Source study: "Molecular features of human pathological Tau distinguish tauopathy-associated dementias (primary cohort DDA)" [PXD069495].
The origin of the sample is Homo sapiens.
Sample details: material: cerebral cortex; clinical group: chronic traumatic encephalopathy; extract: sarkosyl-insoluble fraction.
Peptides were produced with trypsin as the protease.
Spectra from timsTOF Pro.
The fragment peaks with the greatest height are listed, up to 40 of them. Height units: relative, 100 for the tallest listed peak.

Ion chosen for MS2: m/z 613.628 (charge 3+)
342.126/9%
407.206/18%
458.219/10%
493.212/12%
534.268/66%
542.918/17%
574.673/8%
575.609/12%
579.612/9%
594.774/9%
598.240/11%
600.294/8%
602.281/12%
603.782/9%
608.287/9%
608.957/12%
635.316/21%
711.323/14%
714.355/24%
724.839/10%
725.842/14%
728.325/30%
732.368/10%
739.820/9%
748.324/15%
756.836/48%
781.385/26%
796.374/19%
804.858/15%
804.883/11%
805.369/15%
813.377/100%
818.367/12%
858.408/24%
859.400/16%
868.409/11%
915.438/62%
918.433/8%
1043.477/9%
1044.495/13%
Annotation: y_4+ at 534.27, y_5+ +T at 635.32, y_6+ +P at 732.37, y_8+ +GS(-h2o) at 858.41, y_9+ +G at 915.44, y_9++ at 458.22, y_13++ at 728.33, y_14++ +G at 756.84, y_15++ +L at 813.38, y_16+++ +V at 575.61, b_7+ at 796.37, y_6-H2O+ at 714.36, y_14-CH4SO++ at 724.84, y_14-NH3++ at 748.32, y_15-NH3++ at 804.86, int. GHM(ox) at 342.13
Ranking:
#1 NVLGHM(ox)QQGGS(-h2o)PTPFDR - high, 85%
Mods: oxidation on M6 and dehydration on S11 | Elemental formula: C78H119N25O25S | Intensity explained: 62% | Backbone bonds with an ion: 10 of 16 | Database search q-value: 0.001 | From protein: ATP-dependent 6-phosphofructokinase, muscle type (PFKM, P08237) | Taxon: Homo sapiens | Measured neutral mass: 1837.862 Da | Order not fixed by the main ion series: H5-Q7, G10-S11, P14-R17